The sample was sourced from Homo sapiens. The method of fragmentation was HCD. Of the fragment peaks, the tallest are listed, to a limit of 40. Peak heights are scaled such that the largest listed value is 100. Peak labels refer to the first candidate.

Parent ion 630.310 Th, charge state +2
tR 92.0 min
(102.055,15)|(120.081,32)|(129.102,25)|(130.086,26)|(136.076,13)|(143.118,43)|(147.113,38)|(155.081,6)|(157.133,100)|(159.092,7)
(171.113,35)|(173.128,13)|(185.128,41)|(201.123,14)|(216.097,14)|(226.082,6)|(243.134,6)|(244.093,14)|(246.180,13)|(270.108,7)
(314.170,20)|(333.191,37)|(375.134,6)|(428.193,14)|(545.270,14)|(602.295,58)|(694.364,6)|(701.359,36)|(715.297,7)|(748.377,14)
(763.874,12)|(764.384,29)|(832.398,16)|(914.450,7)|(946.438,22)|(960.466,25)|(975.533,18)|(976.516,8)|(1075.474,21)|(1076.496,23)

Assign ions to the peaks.
147.11  y1
333.19  y2
545.27  y4
602.30  y5
701.36  y6
832.40  y7
946.44  y8
1075.47  y9
185.13  b2
314.17  b3
129.10  y1-H2O
130.09  y1-NH3
157.13  a2
155.08  internal GP
216.10  internal EN-CO
226.08  internal EN-H2O
243.13  internal IE
244.09  internal EN
270.11  internal GPD
375.13  internal ENM
102.06  imm E
159.09  imm W

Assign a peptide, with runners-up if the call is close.
AIENMVGPDWK, very strong, 99%

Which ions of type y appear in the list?
y1, y2, y4, y5, y6, y7, y8 and y9.